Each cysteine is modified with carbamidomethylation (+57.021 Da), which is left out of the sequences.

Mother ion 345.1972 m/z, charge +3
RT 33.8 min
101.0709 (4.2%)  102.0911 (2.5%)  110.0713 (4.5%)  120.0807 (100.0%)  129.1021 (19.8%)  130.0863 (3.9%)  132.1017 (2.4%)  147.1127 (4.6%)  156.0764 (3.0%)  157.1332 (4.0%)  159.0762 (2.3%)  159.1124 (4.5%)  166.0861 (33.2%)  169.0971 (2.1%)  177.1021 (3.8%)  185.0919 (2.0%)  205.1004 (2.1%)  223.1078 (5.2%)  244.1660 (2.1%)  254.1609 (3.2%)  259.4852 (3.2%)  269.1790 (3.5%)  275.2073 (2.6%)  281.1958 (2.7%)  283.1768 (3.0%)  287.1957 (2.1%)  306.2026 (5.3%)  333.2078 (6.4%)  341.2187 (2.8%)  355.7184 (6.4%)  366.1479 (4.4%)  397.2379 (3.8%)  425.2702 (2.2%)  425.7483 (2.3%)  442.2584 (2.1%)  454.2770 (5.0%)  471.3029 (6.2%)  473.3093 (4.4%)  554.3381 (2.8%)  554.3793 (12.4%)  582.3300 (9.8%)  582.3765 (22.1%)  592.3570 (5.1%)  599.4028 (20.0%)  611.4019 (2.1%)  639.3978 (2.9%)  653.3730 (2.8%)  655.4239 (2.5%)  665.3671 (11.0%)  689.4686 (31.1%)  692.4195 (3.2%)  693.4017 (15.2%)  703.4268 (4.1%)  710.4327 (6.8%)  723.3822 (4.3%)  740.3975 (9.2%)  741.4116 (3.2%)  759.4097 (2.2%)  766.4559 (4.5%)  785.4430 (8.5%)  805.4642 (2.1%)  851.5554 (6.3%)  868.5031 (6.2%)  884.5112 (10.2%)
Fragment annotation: 120.08: F immonium, 166.09: y1, 582.38: b5, 693.40: b6-NH3, 554.38: a5, 710.43: b6, 355.72: b6 2+, 868.50: b8, 223.11: y2, 454.28: internal PRSL, 101.07: Q immonium, 397.24: b7-H2O 2+, 254.16: internal PR, 692.42: b6-H2O, 283.18: b5-NH3 2+, 425.75: b8-H2O 2+, 159.08: internal TG
Possible identities:
* KPRSLQTGF (0.99)
Chemical formula: C46H76N14O13
Theoretical neutral mass: 1032.5716 Da
Precursor error: -1.8 ppm
Bond coverage: 4 of 8
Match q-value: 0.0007
Source protein: RNA-binding protein 38 (RBM38, Q9H0Z9)
Taxon: Homo sapiens

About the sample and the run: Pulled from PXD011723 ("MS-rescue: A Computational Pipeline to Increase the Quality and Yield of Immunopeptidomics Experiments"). Sample origin: Homo sapiens. The sample: strain: Jurkat; material: cells; health: T-cell acute lymphoblastic leukemia; treatment: lysis with Triton X-100; dose: 0.113% (w/v); detergent concentration: high relative to critical micelle concentration; extract: HLA class I immunoprecipitation (W6/32); fraction: pooled odd fractions. The analysis was done without digesting the sample with a protease. MS instrument: Orbitrap Fusion Lumos.